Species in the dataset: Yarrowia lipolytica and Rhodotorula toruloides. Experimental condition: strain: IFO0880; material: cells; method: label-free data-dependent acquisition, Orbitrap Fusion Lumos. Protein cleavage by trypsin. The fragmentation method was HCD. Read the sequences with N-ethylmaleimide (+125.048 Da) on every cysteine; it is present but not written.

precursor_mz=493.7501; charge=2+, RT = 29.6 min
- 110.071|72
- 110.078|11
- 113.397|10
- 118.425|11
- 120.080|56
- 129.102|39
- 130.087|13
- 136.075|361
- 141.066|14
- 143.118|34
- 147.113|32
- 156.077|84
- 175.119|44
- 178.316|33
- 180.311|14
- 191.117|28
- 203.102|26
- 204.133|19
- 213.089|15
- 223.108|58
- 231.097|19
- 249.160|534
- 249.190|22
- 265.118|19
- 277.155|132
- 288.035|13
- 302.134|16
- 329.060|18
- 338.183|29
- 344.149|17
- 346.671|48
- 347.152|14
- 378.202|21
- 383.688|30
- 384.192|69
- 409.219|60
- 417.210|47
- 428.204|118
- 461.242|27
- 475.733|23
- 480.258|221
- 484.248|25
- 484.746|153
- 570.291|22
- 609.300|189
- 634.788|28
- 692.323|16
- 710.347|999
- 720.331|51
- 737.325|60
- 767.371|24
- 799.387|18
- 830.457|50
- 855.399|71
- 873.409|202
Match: LYTEAAYR
P(correct): 99%
PTMs: none; Chemical formula: C45H67N11O14; Theoretical neutral mass: 985.4869 Da; Precursor error: -1.3 ppm; Intensity explained: 75%; Cleavages seen: 7 of 7; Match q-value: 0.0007; Stretches of unproven order: none
Fragment assignments: Y immonium at 136.075, y1 at 175.119, int TE-CO at 203.102, int TE-H2O at 213.089, int TE at 231.097, a2 at 249.160, int YT at 265.118, b2 at 277.155, int TEA at 302.134, y2 at 338.183, y6-H2O++ at 346.671, b3 at 378.202, y3 at 409.219, y7-H2O++ at 428.204, y4 at 480.258, prec-H2O++ at 484.746, y5 at 609.300, y6 at 710.347, y7-H2O at 855.399, y7 at 873.409